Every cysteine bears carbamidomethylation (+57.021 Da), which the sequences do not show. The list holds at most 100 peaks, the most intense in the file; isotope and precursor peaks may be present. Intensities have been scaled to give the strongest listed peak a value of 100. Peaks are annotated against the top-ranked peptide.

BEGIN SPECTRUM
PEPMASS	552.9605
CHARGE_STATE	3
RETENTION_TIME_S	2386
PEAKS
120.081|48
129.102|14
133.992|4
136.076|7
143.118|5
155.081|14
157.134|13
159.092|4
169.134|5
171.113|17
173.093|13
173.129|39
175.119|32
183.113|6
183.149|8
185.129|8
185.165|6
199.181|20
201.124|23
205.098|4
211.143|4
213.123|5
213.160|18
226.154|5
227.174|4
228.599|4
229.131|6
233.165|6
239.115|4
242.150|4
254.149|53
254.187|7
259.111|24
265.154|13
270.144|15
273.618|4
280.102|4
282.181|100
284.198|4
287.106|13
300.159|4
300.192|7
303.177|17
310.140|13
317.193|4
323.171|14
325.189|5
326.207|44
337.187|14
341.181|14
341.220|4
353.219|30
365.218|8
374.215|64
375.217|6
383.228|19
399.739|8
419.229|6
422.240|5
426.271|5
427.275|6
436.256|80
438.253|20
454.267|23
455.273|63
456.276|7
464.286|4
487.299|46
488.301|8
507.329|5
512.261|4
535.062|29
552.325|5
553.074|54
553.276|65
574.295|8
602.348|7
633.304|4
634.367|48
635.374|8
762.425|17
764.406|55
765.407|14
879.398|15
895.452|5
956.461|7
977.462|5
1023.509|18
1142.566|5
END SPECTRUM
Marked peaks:
175.119: y1
317.193: y3
374.215: y4
487.299: y5
634.367: y6
762.425: y7
455.273: b4
325.189: b6++
764.406: b7
895.452: b8
1023.509: b9
512.261: b9++
229.131: y2-NH3
427.275: a4
242.150: internal-IGA
310.140: internal-PPD
422.240: internal-LNPP
120.081: imm. F
375.217: y4 iso1
456.276: b4 iso1
488.301: y5 iso1
635.374: y6 iso1
765.407: b7 iso1
Top hit: ARLNPPDMQFIGAAR
Certainty: very high, 99%
Close rivals: none in contention
Monoisotopic mass: 1655.8566 Da
Error: +1.9 ppm
Explained intensity: 32%
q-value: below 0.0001
Source protein: Conserved hypothetical secreted protein (CCNA_03780, A0A0H3CD68)
Residues: 133-147
Protein's organism: Caulobacter vibrioides
Residues whose order the peaks leave open: A1-N4

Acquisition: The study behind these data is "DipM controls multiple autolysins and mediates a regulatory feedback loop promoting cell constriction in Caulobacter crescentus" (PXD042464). Derived from Caulobacter vibrioides. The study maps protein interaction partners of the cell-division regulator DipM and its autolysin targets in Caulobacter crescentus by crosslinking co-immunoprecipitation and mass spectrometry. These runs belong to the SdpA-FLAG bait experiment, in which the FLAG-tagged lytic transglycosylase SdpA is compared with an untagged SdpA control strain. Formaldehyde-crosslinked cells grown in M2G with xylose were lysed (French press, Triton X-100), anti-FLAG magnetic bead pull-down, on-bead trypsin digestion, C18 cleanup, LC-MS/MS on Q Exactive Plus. The sample: strain: NA1000 derivative; material: cells; extract: anti-FLAG co-immunoprecipitation after formaldehyde crosslinking. Proteins were subjected to digestion with trypsin. Peptides were fragmented with HCD and the spectra were recorded on Q Exactive Plus.